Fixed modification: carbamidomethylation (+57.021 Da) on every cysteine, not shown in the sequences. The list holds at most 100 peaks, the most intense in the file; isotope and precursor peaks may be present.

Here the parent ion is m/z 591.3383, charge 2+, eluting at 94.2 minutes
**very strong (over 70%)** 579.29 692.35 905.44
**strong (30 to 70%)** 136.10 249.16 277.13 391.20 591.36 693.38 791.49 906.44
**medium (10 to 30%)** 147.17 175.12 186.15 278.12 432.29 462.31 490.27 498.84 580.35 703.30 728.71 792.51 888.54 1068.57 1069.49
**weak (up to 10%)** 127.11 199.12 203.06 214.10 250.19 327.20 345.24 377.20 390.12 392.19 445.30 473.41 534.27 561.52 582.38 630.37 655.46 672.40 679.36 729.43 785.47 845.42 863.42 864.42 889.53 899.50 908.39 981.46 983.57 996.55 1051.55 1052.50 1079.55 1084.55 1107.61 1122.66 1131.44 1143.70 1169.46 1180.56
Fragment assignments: y8 (905.44), y6 (692.35), y5 (579.29), a2 (249.16), imm Y (136.10), y8 13C (906.44), y7 (791.49), b3 (391.20), y6 13C (693.38), b2 (277.13), y9 (1068.57), y1 (175.12), y4 (432.29), b4 (490.27), y9 13C (1069.49), a4 (462.31), y5 13C (580.35), y8-NH3 (888.54), y7 13C (792.51), y3-H2O (327.20), b3 13C (392.19), y3 (345.24), precursor-H2O++ (582.38), y9-NH3 (1051.55), b8 (908.39), y9-NH3 13C (1052.50), y8-NH3 13C (889.53)
Top candidate: IYNVLFSAVR
P(correct): 99%
Mods: none
Theoretical neutral mass: 1180.6604 Da
Residues the ladder does not order: none

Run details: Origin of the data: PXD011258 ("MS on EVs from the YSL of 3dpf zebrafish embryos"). Material from Danio rerio was analysed. Sample conditions: material: extracellular vesicles. Proteins were subjected to digestion with trypsin. Fragmentation: HCD; instrument: LTQ Orbitrap. Low-resolution MS/MS; allow 0.5 m/z on fragment masses.